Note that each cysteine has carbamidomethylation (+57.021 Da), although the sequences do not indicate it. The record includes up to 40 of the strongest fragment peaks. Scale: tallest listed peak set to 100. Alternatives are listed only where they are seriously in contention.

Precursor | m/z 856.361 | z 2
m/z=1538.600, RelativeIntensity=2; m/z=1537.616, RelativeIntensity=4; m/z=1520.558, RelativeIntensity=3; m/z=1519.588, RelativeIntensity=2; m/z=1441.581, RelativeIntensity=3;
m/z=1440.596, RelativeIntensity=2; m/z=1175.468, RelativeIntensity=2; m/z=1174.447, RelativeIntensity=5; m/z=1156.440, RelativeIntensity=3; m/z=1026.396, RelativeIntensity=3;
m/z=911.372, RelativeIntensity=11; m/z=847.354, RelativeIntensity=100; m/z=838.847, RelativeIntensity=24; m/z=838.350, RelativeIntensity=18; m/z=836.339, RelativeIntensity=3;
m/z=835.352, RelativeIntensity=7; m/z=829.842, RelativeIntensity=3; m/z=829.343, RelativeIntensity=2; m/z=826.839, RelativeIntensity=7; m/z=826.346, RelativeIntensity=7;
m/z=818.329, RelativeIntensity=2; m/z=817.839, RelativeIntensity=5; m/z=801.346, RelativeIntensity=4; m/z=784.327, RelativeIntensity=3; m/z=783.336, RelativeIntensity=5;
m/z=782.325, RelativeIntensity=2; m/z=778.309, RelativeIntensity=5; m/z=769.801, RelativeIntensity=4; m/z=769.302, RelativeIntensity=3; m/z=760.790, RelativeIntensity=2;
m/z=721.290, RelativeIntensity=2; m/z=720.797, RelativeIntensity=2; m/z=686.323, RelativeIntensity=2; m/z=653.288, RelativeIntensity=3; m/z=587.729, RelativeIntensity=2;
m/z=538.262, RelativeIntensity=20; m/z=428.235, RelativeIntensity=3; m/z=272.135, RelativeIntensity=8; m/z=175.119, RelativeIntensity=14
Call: RDREEDEEDAYER
Estimated confidence: very high
PTMs: none | Calculated monoisotopic mass: 1710.7081 Da | Bond coverage: 9 of 12 | From protein: RNA-binding protein 25 (RBM25, P49756) | Protein positions: 431-443 | Taxon: Homo sapiens
Fragment annotation: 175.119 = y1 +R; 538.262 = y4 +AYE; 653.288 = y5 +D; 782.325 = y6 +E; 911.372 = y7 +E; 1026.396 = y8 +D; 1440.596 = y11 +REE; 720.797 = y11++; 778.309 = y12++ +D; 272.135 = b2 +RD; 428.235 = b3 +R; 686.323 = b5 +EE; 801.346 = b6 +D; 1174.447 = b9 +EED; 587.729 = b9++; 1537.616 = b12 +AYE; 769.302 = b12++; 1538.600 = y12-NH3; 769.801 = y12-NH3++; 783.336 = b6-H2O; 784.327 = b6-NH3; 1156.440 = b9-H2O; 1519.588 = b12-H2O; 1520.558 = b12-NH3; 760.790 = b12-NH3++; 847.354 = precursor-H2O++

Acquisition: Origin (species): Homo sapiens. Recorded for this sample: strain: LoVo. Digest: trypsin. The spectra were recorded with HCD fragmentation.